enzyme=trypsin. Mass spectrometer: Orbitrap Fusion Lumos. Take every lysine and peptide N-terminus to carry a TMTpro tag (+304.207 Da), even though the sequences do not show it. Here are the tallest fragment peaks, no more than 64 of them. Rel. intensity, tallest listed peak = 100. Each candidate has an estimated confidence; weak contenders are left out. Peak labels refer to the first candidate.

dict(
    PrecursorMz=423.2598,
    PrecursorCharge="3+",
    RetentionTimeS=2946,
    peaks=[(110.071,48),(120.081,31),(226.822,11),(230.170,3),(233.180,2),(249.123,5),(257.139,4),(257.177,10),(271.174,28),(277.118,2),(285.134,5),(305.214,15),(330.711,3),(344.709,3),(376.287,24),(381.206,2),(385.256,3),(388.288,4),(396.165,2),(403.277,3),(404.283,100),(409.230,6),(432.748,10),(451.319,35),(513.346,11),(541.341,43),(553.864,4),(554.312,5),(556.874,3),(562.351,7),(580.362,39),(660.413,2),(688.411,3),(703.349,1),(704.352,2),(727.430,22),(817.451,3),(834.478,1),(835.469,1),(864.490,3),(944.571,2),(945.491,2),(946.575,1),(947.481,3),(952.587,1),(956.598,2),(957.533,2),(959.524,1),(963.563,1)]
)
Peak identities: no ion series assigned
Candidate: unknown
Neutral mass: 1266.758 Da